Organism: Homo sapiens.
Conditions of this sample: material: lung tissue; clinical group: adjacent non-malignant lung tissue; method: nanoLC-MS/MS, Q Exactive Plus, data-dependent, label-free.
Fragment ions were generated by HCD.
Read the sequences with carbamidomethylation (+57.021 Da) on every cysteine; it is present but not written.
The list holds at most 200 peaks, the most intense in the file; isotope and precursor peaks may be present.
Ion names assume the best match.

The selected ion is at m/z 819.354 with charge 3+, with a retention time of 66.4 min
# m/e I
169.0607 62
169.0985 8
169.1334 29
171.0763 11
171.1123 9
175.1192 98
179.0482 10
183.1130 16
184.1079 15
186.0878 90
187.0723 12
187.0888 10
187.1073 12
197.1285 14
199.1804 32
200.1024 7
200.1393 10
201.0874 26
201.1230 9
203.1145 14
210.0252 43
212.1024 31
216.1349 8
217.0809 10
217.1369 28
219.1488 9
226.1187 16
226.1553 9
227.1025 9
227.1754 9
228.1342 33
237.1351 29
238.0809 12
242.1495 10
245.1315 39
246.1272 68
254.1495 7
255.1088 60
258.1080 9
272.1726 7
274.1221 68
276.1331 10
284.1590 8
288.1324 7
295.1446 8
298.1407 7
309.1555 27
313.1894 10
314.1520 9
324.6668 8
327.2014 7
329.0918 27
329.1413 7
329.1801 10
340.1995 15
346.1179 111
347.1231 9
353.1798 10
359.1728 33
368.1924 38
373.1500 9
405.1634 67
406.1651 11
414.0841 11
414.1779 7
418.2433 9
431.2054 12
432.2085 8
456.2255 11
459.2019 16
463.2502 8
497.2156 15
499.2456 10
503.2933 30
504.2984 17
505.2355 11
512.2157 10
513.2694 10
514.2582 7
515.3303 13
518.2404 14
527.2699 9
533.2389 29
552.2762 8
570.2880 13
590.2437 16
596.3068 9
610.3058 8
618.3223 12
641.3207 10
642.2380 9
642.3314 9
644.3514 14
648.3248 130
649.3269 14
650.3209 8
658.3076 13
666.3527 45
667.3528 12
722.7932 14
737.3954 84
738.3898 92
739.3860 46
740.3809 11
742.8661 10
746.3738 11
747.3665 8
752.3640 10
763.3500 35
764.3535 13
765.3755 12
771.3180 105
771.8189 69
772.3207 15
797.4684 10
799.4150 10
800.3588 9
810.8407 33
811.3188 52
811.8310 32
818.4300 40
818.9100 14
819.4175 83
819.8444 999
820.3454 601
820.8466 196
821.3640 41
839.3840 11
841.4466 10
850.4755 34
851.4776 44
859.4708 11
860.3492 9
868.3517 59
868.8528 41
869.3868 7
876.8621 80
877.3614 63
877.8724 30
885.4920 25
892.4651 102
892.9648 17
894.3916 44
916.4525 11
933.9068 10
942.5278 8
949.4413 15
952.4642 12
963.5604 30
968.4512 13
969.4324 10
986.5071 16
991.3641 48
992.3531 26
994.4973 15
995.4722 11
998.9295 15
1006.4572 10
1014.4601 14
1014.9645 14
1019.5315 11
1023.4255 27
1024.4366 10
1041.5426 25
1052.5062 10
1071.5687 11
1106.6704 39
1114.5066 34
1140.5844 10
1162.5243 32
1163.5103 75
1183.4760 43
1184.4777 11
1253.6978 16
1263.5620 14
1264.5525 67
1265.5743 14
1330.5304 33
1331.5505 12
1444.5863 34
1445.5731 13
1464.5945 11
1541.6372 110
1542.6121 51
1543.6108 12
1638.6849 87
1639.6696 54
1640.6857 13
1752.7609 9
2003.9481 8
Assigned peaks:
169.06  b2-NH3
175.12  y1
186.09  b2
187.09  b2 isotope
309.16  int(NPP)
324.67  y5^2
329.09  b3-NH3
346.12  b3
347.12  b3 isotope
359.17  int(MLN)
405.16  int(CLM)
406.17  int(CLM) isotope
431.21  a4
432.21  a4 isotope
456.23  int(MLNP)
459.20  b4
512.22  y8^2
590.24  b5
648.32  y5
649.33  y5 isotope
722.79  y11^2
763.35  y6
764.35  y6 isotope
771.32  y12^2
771.82  y12^2 isotope
772.32  y12^2 2nd isotope
810.84  y13-H2O^2
868.35  y14-NH3^2
868.85  y14-NH3^2 isotope
876.86  y14^2
877.36  y14^2 isotope
894.39  y7
998.93  y16^2
1183.48  y9
1184.48  y9 isotope
1330.53  y10
1444.59  y11
1541.64  y12
1638.68  y13
Hits:
#1 GQCLMLNPPNFCEMDGQCKR as its M+1 isotope (0.90)
Modified residues: only the fixed ones; Chemical formula: C99H159N31O32S5; Calculated mass: 2454.0371 Da; Intensity explained: 26%; Cleavages seen: 15 of 19; Protein: Antileukoproteinase (SLPI, P03973); Residues: 94-113; Neutral mass: 2455.040 Da (M+1 peak); Order not fixed by the main ion series: G1-Q2, G16-K19